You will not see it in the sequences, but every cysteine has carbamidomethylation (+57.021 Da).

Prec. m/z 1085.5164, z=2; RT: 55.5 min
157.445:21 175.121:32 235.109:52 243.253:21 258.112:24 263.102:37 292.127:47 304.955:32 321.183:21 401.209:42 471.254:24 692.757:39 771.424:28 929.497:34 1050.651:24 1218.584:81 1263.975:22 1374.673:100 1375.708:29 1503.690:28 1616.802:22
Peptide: DFYQELGVSSDASPEEIKR, 90%
Modifications: none
Chemical formula: C94H144N24O35
Matched intensity: 57%
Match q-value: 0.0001
From protein: Chaperone protein DnaJ 1 (dnaJ1, P9WNV9)
Protein's organism: Mycobacterium tuberculosis
Measured neutral mass: 2169.018 Da
Residues whose order the peaks leave open: D1-F2, Y3-Q4, E5-L6, G7-V8, S9-D11, A12-S13, P14-K18
Peak assignments:
y(1) 175.121
a(2) 235.109
b(2) 263.102
YQ internal 292.127
y(6) 771.424
y(8) 929.497
y(11) 1218.584
y(13) 1374.673
y(15) 1616.802

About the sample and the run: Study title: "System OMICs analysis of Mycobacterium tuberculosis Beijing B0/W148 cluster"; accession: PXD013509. Material from Mycobacterium tuberculosis was analysed. Proteogenomic and multi-omics characterisation of Mycobacterium tuberculosis strain RUS_B0, a representative of the Beijing B0/W148 cluster, compared with reference strain H37Rv. Label-free proteomics of cultured cells was combined with genome and RNA-seq data to find expression differences, correct gene start sites and identify new genes; the H37Rv proteome came from a separate dataset. Sample details: material: cells; medium: Middlebrook 7H9 with OADC; extract: whole-cell lysate, in-gel trypsin digest. The peptides come from proteins digested with trypsin. Tandem mass spectra were obtained on Q Exactive.